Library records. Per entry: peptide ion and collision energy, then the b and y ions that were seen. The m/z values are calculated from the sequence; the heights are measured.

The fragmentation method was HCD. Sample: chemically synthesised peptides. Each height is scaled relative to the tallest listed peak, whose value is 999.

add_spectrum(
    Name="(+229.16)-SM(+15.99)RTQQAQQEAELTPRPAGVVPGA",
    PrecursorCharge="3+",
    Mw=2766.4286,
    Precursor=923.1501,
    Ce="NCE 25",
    peaks=[
    (244.129,871,"y3"),
    (343.198,70,"y4"),
    (588.803,35,"b8++"),
    (652.833,35,"b9++"),
    (717.354,105,"b10++"),
    (752.872,58,"b11++"),
    (817.394,93,"b12++"),
    (873.936,116,"b13++"),
    (920.531,105,"y10"),
    (924.460,139,"b14++"),
    (1021.579,58,"y11"),
    (1051.036,23,"b16++"),
    (1134.663,46,"y12"),
    (1135.081,12,"b18++"),
    (1213.126,93,"b20++"),
    (1262.661,999,"b21++"),
    (1334.743,35,"y14")
]
)

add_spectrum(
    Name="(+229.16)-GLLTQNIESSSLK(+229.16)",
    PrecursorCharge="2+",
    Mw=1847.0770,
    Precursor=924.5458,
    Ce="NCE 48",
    peaks=[
    (287.192,999,"b1"),
    (376.276,350,"y1"),
    (400.276,989,"b2"),
    (489.360,100,"y2"),
    (513.360,470,"b3"),
    (576.392,70,"y3"),
    (614.407,210,"b4"),
    (663.424,60,"y4"),
    (742.466,140,"b5"),
    (750.456,70,"y5"),
    (856.509,180,"b6"),
    (879.498,30,"y6"),
    (969.593,20,"b7"),
    (992.583,10,"y7"),
    (1098.636,10,"b8")
]
)

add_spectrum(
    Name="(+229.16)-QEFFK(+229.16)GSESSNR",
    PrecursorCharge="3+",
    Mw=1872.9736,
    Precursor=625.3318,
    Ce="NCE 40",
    peaks=[
    (120.081,370,"imm(F)"),
    (175.119,999,"y1"),
    (289.162,110,"y2"),
    (358.229,629,"b1"),
    (376.194,90,"y3"),
    (463.226,569,"y4"),
    (487.271,809,"b2"),
    (547.294,150,"y8++"),
    (569.837,320,"b5++"),
    (592.269,100,"y5"),
    (598.347,170,"b6++"),
    (620.828,150,"y9++"),
    (634.340,500,"b3"),
    (641.863,270,"b7++"),
    (694.362,270,"y10++"),
    (706.385,320,"b8++"),
    (736.322,460,"y7"),
    (749.901,250,"b9++"),
    (758.883,190,"y11++"),
    (781.408,300,"b4"),
    (793.417,80,"b10++"),
    (850.438,460,"b11++"),
    (1093.580,100,"y8"),
    (1240.648,50,"y9"),
    (1516.759,50,"y11")
]
)

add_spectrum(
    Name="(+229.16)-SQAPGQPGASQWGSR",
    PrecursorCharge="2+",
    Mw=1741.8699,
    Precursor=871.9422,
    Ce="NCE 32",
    peaks=[
    (175.119,100,"y1"),
    (262.151,20,"y2"),
    (317.202,200,"b1"),
    (319.172,60,"y3"),
    (445.261,519,"b2"),
    (505.252,70,"y4"),
    (516.298,869,"b3"),
    (613.351,20,"b4"),
    (614.297,30,"y12++"),
    (633.310,40,"y5"),
    (649.815,20,"y13++"),
    (670.372,70,"b5"),
    (720.342,70,"y6"),
    (791.379,20,"y7"),
    (798.431,669,"b6"),
    (848.401,60,"y8"),
    (945.454,619,"y9"),
    (952.505,30,"b8"),
    (1023.542,70,"b9"),
    (1073.512,40,"y10"),
    (1110.574,50,"b10"),
    (1130.534,80,"y11"),
    (1227.587,999,"y12"),
    (1238.633,80,"b11"),
    (1298.624,240,"y13"),
    (1424.712,20,"b12"),
    (1426.682,110,"y14"),
    (1481.733,10,"b13"),
    (1568.766,60,"b14")
]
)

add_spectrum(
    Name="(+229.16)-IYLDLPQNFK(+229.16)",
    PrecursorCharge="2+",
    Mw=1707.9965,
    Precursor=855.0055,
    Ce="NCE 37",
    peaks=[
    (343.254,430,"b1"),
    (376.276,230,"y1"),
    (431.753,20,"y5++"),
    (506.318,300,"b2"),
    (523.344,150,"y2"),
    (619.402,130,"b3"),
    (637.387,170,"y3"),
    (734.429,999,"b4"),
    (765.446,60,"y4"),
    (847.513,290,"b5"),
    (862.498,719,"y5"),
    (944.565,20,"b6"),
    (975.582,250,"y6"),
    (1072.624,30,"b7"),
    (1090.609,100,"y7"),
    (1186.667,40,"b8"),
    (1203.693,70,"y8"),
    (1333.735,20,"b9"),
    (1366.757,100,"y9")
]
)

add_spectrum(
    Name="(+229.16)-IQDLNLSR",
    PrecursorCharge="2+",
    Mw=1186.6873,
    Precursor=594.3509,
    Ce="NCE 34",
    peaks=[
    (175.119,400,"y1"),
    (262.151,50,"y2"),
    (343.254,240,"b1"),
    (375.235,20,"y3"),
    (471.313,90,"b2"),
    (489.278,30,"y4"),
    (586.340,999,"b3"),
    (602.362,789,"y5"),
    (699.424,170,"b4"),
    (717.389,70,"y6"),
    (813.467,360,"b5"),
    (845.448,250,"y7"),
    (926.551,130,"b6"),
    (1013.583,170,"b7")
]
)

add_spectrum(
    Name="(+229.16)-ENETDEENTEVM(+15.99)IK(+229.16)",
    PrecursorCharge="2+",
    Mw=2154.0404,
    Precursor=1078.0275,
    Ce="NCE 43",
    peaks=[
    (359.213,629,"b1"),
    (376.276,899,"y1"),
    (473.256,400,"b2"),
    (489.360,350,"y2"),
    (602.298,500,"b3"),
    (636.395,20,"y3"),
    (703.346,210,"b4"),
    (818.373,999,"b5"),
    (947.416,360,"b6"),
    (1076.458,230,"b7"),
    (1190.501,160,"b8"),
    (1291.549,50,"b9"),
    (1420.591,100,"b10")
]
)

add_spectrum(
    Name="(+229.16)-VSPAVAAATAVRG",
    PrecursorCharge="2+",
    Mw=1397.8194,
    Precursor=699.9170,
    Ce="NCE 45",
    peaks=[
    (232.140,150,"y2"),
    (329.239,999,"b1"),
    (331.209,120,"y3"),
    (402.246,160,"y4"),
    (416.271,569,"b2"),
    (503.294,100,"y5"),
    (574.331,110,"y6"),
    (584.361,879,"b4"),
    (645.368,120,"y7"),
    (683.429,619,"b5"),
    (716.405,210,"y8"),
    (754.466,370,"b6"),
    (815.473,110,"y9"),
    (825.503,170,"b7"),
    (886.510,70,"y10"),
    (896.540,80,"b8"),
    (983.563,350,"y11"),
    (997.588,30,"b9"),
    (1070.595,280,"y12")
]
)

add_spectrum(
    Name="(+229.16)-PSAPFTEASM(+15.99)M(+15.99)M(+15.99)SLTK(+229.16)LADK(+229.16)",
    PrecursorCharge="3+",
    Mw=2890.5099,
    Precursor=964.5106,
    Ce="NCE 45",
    peaks=[
    (376.276,999,"y1"),
    (414.255,669,"b2"),
    (485.292,839,"b3"),
    (491.303,130,"y2"),
    (516.845,210,"y5++"),
    (562.340,270,"y3"),
    (567.368,80,"y6++"),
    (582.345,70,"b4"),
    (623.910,90,"y7++"),
    (675.424,180,"y4"),
    (729.413,240,"b5"),
    (830.461,180,"b6"),
    (931.495,120,"y12++"),
    (959.504,260,"b7"),
    (1030.541,150,"b8"),
    (1031.535,70,"y14++"),
    (1032.682,60,"y5"),
    (1117.573,90,"b9")
]
)

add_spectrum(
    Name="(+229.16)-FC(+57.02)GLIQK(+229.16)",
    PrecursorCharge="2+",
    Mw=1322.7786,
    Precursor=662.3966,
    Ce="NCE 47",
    peaks=[
    (376.276,709,"y1"),
    (377.239,779,"b1"),
    (394.266,40,"y5++"),
    (504.334,450,"y2"),
    (537.269,569,"b2"),
    (594.291,999,"b3"),
    (617.418,190,"y3"),
    (707.375,579,"b4"),
    (730.502,30,"y4"),
    (787.524,60,"y5"),
    (820.459,130,"b5"),
    (947.555,40,"y6")
]
)

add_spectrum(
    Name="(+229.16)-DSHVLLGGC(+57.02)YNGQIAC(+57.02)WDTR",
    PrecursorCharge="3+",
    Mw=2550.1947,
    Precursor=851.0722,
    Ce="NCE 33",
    peaks=[
    (175.119,230,"y1"),
    (276.167,929,"y2"),
    (285.148,549,"b3++"),
    (334.682,999,"b4++"),
    (345.197,160,"b1"),
    (391.224,669,"b5++"),
    (432.229,70,"b2"),
    (447.766,280,"b6++"),
    (476.277,100,"b7++"),
    (504.787,140,"b8++"),
    (569.288,979,"b3"),
    (577.273,80,"y4"),
    (584.803,200,"b9++"),
    (666.334,60,"b10++"),
    (668.357,629,"b4"),
    (723.356,70,"b11++"),
    (737.304,270,"y5"),
    (751.867,200,"b12++"),
    (781.441,559,"b5"),
    (808.341,599,"y6"),
    (815.896,80,"b13++"),
    (894.525,230,"b6"),
    (921.425,360,"y7"),
    (951.546,80,"b7"),
    (1008.568,110,"b8"),
    (1106.505,210,"y9"),
    (1220.548,170,"y10"),
    (1331.661,70,"b10"),
    (1657.685,80,"y14")
]
)